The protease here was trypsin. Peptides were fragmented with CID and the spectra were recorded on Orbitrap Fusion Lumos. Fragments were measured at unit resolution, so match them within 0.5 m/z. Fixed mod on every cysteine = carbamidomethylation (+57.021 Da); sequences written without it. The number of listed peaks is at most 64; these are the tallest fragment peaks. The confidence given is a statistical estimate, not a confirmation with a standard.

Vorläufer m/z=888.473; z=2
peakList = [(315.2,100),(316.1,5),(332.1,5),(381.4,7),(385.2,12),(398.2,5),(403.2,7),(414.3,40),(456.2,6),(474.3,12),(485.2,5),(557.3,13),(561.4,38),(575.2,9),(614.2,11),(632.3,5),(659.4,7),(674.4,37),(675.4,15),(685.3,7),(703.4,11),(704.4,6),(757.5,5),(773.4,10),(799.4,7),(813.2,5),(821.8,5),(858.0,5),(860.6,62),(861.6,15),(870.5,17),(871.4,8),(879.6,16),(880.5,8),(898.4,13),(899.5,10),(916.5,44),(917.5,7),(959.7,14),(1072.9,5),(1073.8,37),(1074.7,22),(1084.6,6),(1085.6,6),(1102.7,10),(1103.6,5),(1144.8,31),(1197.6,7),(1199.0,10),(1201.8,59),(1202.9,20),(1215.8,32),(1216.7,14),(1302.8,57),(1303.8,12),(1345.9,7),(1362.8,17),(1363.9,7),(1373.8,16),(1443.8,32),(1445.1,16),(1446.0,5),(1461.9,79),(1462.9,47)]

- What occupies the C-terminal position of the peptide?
  It is lysine (K).

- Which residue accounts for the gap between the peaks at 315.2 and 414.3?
  Taking the difference yields 99.1, in agreement with valine (V), residue mass 99.1.

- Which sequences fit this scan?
  EAMAATGANVSVIFVPAK (prob. 99%)

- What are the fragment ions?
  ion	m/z
y3	315.2
b3	332.1
b4-H2O	385.2
b4	403.2
y4	414.3
b5-H2O	456.2
b5	474.3
b6-H2O	557.3
y5	561.4
b6	575.2
b7	632.3
y6	674.4
b8-H2O	685.3
b8	703.4
b8 isotope	704.4
b9-H2O	799.4
y8	860.6
y8 isotope	861.6
parent-H2O++	879.6
b10	916.5
b10 isotope	917.5
y9	959.7
y10	1073.8
y10 isotope	1074.7
b12-H2O	1084.6
b12	1102.7
b12 isotope	1103.6
y11	1144.8
b13-H2O	1197.6
y12	1201.8
y12 isotope	1202.9
b13	1215.8
b13 isotope	1216.7
y13	1302.8
y13 isotope	1303.8
b14	1362.8
b14 isotope	1363.9
y14	1373.8
b15-H2O	1443.8
y15	1445.1
y15 isotope	1446.0
b15	1461.9
b15 isotope	1462.9